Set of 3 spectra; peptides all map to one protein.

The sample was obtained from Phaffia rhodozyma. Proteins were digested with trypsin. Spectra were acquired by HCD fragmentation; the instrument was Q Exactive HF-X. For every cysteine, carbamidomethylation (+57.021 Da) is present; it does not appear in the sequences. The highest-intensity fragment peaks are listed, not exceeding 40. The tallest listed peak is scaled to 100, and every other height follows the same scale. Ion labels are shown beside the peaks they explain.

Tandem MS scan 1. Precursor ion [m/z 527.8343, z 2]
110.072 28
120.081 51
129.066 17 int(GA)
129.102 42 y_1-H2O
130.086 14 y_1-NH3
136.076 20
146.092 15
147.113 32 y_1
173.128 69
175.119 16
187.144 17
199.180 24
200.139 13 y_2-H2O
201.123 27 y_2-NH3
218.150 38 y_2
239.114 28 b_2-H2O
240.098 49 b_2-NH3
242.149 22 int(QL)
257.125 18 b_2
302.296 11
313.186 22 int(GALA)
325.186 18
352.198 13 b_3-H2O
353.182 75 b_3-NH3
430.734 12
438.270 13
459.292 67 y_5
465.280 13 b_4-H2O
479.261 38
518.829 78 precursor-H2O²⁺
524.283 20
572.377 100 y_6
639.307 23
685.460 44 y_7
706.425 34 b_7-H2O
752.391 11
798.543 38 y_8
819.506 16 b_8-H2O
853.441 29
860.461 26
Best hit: QQLIIGALAK, probability 99%

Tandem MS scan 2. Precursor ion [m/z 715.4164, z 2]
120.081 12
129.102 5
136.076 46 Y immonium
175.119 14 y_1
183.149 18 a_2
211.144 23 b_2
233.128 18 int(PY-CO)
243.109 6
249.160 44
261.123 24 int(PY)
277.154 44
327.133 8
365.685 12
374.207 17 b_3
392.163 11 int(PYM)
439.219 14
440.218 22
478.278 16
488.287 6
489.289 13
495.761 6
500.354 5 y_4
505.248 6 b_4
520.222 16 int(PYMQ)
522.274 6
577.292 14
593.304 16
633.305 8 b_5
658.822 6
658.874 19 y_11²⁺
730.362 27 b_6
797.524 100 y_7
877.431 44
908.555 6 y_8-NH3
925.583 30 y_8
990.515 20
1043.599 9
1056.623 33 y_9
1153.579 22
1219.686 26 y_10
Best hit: LPYMQPTVVLLR, probability 99%

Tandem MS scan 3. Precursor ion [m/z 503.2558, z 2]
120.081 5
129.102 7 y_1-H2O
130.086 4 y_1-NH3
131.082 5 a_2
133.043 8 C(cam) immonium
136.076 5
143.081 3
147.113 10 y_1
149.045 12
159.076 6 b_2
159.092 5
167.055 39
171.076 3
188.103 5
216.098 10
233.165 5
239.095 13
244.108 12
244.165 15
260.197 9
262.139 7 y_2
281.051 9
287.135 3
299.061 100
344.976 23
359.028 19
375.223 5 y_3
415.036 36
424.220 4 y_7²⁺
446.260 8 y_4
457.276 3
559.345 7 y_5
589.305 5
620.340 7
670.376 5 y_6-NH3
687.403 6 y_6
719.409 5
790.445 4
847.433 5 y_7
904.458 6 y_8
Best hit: TGCQLALDK, probability 99%
Probably co-isolated: NTAVYGGVPK, charge 2, m/z 503.27; its peaks: 216.098 b_2; 244.165 y_2; 287.135 b_3; 457.276 y_5; 620.340 y_6; 719.409 y_7; 790.445 y_8

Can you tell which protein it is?
T-complex protein 1 subunit eta (A0A0F7STN2).

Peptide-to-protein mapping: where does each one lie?
LPYMQPTVVLLR (7-18), TGCQLALDK (135-143), QQLIIGALAK (440-449).

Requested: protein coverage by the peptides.
Out of 561 residues, 31; that is 6%.